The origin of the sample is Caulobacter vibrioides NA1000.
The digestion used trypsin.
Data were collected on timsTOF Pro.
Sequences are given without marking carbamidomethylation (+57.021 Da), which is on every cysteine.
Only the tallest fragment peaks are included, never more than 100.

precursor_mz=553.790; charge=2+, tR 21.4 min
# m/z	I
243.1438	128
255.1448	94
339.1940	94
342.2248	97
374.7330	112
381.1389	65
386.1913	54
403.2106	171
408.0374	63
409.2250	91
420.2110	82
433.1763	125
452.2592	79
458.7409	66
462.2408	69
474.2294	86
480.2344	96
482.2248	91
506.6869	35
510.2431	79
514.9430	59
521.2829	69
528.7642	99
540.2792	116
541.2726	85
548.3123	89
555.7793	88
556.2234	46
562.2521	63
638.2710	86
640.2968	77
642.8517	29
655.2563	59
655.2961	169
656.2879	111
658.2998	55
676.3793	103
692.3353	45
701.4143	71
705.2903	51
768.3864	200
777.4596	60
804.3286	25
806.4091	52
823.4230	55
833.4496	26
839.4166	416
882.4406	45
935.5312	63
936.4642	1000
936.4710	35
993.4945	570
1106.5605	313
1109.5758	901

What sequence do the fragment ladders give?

The precursor has m/z 553.790 and charge 2+, which gives a neutral mass of 1105.565 Da.

y series, read from the C-terminus, starting from water plus a proton (19.018):
y(n) 403.2106: +384.1928 = an unread stretch
y(n) 540.2792: +137.0686 = H
y(n) 655.2961: +115.0169 = D
y(n) 768.3864: +113.0903 = L/I
y(n) 839.4166: +71.0302 = A
y(n) 936.4710: +97.0544 = P
y(n) 993.4945: +57.0235 = G
Going from the last y ion to the whole peptide (MH+): 113.08 = L/I

From these steps alone: LGPALDH[gap 384.1928]. Read L as L or I.

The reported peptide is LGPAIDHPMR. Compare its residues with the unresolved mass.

384.1928 Da is PMR, whose residues add up to 384.194.
The peptide's calculated mass is 1105.570 Da.

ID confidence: high
What each peak is: {"386.1913": "y3-NH3", "403.2106": "y3", "420.2110": "y7^2", "540.2792": "y4", "638.2710": "y5-NH3", "655.2961": "y5", "768.3864": "y6", "839.4166": "y7", "936.4710": "y8", "993.4945": "y9"}